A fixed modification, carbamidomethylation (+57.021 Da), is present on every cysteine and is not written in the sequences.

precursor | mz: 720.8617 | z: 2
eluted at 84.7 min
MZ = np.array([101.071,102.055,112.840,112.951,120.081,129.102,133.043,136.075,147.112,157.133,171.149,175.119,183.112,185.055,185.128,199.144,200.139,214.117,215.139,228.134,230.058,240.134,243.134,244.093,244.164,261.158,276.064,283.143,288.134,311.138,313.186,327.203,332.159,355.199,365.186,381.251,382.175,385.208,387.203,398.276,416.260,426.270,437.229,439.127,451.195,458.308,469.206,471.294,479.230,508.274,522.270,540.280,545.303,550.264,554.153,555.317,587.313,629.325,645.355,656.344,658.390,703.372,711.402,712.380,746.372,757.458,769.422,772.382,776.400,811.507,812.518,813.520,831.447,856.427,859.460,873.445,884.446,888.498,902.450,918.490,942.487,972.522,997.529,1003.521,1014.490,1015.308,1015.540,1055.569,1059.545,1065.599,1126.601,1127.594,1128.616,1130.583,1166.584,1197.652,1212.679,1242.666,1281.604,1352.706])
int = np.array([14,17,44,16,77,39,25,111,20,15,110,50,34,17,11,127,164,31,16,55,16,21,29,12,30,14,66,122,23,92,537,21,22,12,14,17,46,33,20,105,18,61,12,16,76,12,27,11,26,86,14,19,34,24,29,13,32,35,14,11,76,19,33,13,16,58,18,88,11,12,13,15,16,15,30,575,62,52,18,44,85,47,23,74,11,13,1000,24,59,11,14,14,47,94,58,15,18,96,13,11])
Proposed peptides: {"YFASVPFPEVER": "firm, 99%"}
Molecular formula: C69H97N15O19; Monoisotopic mass: 1439.7085 Da; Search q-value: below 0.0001; Residues the ladder does not order: Y1-F2, P8-E11
Labelled peaks:
| m/z | ion |
|---|---|
| 102.055 | imm(E) |
| 120.081 | imm(F) |
| 136.075 | imm(Y) |
| 175.119 | y1 |
| 283.143 | a2 |
| 311.138 | b2 |
| 355.199 | ASVP internal |
| 382.175 | b3 |
| 437.229 | y7(2+) |
| 451.195 | b4-18 |
| 469.206 | b4 |
| 550.264 | b5-18 |
| 629.325 | y5 |
| 776.400 | y6 |
| 873.445 | y7 |
| 972.522 | y8 |
| 1059.545 | y9 |
| 1130.583 | y10 |
Further peaks fit a co-eluting peptide: CDYDMVLEQLR/2 at m/z 721.32, with b2 276.064, y3 416.260, b3 439.127, y4 545.303, b4 554.153, y5 658.390, y6 757.458, y7 888.498, y8 1003.521, y9 1166.584

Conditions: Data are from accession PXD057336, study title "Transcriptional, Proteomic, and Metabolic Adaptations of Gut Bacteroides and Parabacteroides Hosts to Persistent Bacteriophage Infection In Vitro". The proteins underwent trypsin digestion. MS instrument: Orbitrap Exploris 480 | fragmentation: HCD.